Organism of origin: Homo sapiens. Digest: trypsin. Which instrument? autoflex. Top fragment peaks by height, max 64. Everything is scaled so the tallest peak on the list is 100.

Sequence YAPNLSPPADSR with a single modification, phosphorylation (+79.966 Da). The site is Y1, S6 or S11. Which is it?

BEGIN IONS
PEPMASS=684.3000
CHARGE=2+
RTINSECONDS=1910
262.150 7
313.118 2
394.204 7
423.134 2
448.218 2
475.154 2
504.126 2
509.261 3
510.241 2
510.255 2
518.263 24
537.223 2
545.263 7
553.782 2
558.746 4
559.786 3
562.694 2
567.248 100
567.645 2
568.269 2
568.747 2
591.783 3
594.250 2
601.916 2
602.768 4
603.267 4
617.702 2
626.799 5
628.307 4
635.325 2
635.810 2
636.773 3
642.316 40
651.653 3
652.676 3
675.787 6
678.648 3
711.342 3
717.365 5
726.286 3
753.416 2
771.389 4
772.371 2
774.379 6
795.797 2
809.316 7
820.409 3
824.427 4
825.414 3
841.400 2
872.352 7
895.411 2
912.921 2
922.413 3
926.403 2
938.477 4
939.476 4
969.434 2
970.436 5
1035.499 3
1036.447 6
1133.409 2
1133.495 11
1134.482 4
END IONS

Position of the modification: S6. Written out: YAPNLS[Phospho]PPADSR. S6 fits y10 2+ at 567.248, y7 at 809.316 and y10 at 1133.495; the alternative, Y1, fails to. When tested against y2 at 262.150, y5 at 545.263 and y6 at 642.316, the placement at S6 holds and the placement at S11 does not.

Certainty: 99%
What each peak is:
262.150 → y2
448.218 → y4
518.263 → y10-H3PO4 2+
545.263 → y5
553.782 → y11-H3PO4 2+
558.746 → y10-NH3 2+
567.248 → y10 2+
594.250 → y11-NH3 2+
602.768 → y11 2+
603.267 → y11 2+ iso1
628.307 → b6-H3PO4
635.325 → precursor-H3PO4 2+
642.316 → y6
675.787 → precursor-NH3 2+
711.342 → y7-H3PO4
726.286 → b6
809.316 → y7
824.427 → y8-H3PO4
922.413 → y8
938.477 → y9-H3PO4
939.476 → y9-H3PO4 iso1
1036.447 → y9
1133.495 → y10